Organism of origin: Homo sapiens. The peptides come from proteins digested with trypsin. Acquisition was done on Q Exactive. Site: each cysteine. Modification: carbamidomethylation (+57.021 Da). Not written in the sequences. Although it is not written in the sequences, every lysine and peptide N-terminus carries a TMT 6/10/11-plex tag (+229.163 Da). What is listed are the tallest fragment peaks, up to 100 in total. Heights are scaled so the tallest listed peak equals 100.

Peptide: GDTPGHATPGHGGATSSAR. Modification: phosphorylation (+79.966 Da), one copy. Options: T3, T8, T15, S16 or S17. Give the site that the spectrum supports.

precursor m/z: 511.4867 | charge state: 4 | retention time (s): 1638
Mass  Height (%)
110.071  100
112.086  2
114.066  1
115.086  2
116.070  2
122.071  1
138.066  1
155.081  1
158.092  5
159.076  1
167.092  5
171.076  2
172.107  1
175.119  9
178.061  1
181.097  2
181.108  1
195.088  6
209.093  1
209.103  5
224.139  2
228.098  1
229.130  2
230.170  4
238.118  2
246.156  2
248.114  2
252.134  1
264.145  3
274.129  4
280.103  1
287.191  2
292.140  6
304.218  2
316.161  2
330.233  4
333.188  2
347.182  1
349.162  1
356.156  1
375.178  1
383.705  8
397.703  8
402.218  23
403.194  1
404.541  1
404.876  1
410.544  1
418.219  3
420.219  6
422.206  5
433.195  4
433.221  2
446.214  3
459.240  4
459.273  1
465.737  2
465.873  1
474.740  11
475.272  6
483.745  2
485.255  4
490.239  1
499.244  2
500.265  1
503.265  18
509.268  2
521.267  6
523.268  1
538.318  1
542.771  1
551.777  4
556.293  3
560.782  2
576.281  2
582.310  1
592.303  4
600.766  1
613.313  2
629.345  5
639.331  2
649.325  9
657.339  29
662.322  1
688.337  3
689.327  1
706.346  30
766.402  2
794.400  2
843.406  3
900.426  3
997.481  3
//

The peptide is GDTPGHAT[Phospho]PGHGGATSSAR, with the modification on T8. Looking at b6++ at 397.703, b7++ at 433.221 and b5+ at 657.339, the match is with T8, not with T3. For y5+ at 521.267, y7+ at 649.325 and y8+ at 706.346, T8 gives a match and placement on T15 gives none. Supporting ion data: y4+ at 420.219, y7+ at 649.325 and y8+ at 706.346. Fit: T8, not S16.

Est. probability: 0.99
What each peak is:
- 175.119: y1+
- 246.156: y2+
- 333.188: y3+
- 420.219: y4+
- 521.267: y5+
- 592.303: y6+
- 649.325: y7+
- 706.346: y8+
- 843.406: y9+
- 422.206: y9++
- 900.426: y10+
- 997.481: y11+
- 499.244: y11++
- 287.191: b1+
- 402.218: b2+
- 503.265: b3+
- 657.339: b5+
- 794.400: b6+
- 397.703: b6++
- 433.221: b7++
- 600.766: b10++
- 158.092: y1-NH3+
- 229.130: y2-NH3+
- 316.161: y3-NH3+
- 403.194: y4-NH3+
- 252.134: y5-H2O++
- 688.337: y8-H2O+
- 689.327: y8-NH3+
- 490.239: y11-H2O++
- 576.281: y13-H3PO4++
- 485.255: b3-H2O+
- 582.310: b4-H2O+
- 639.331: b5-H2O+
- 474.740: b8-H3PO4++
- 523.268: b9-H3PO4++
- 551.777: b10-H3PO4++
- 475.272: a3+
- 629.345: a5+
- 766.402: a6+
- 155.081: internal PG
- 159.076: internal SA
- 167.092: internal GH-CO
- 181.108: internal HA-CO
- 195.088: internal GH
- 209.103: internal HA
- 292.140: internal PGH
- 349.162: internal PGHG
- 110.071: Imm-H
- 112.086: Imm-R-NH3
- 230.170: whole tag